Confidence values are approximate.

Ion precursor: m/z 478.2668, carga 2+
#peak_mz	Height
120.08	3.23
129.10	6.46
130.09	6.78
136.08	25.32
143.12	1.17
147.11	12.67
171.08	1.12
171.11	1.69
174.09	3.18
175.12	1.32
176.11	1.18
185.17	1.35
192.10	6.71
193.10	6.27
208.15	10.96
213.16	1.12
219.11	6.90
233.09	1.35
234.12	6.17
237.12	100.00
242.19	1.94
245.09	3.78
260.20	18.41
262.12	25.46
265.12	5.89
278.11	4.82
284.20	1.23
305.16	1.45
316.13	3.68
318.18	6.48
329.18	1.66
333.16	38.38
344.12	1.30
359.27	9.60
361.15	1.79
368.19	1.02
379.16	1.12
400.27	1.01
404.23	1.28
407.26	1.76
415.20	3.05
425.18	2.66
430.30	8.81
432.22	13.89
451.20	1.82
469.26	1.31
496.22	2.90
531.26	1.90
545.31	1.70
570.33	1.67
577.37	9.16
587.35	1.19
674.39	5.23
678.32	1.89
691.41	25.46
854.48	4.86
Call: TYNFAVLK
Reliability: firm, 99%
Elemental formula: C46H70N10O12; Theoretical neutral mass: 954.5175 Da; Mass error: +1.7 ppm; From protein: Myelin proteolipid protein (PLP1, P60201); Protein positions: 262-269; Organism: Homo sapiens; Stretches of unproven order: none
Ions assigned: 120.08 Imm-F | 129.10 y1-H2O+ | 130.09 y1-NH3+ | 136.08 Imm-Y | 143.12 internal AV-CO | 147.11 y1+ | 171.11 internal AV | 185.17 internal VL-CO | 213.16 internal VL | 219.11 internal FA | 234.12 internal NF-CO | 237.12 a2+ | 242.19 y2-H2O+ | 260.20 y2+ | 262.12 internal NF | 265.12 b2+ | 278.11 internal YN | 284.20 internal AVL | 318.18 internal FAV | 333.16 internal NFA | 359.27 y3+ | 361.15 b3-H2O+ | 379.16 b3+ | 425.18 internal YNF | 430.30 y4+ | 432.22 internal NFAV | 469.26 parent-H2O++ | 496.22 internal YNFA | 577.37 y5+ | 674.39 y6-NH3+ | 678.32 b6-H2O+ | 691.41 y6+ | 854.48 y7+

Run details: Sample source (organism): Homo sapiens. Sample conditions: clinical group: histologically normal; time: adult; material: spinal cord; extract: basic reversed-phase peptide fractionation; method: basic reversed-phase fractionation, LTQ Orbitrap Elite; fraction: 16. The fragments were produced by HCD.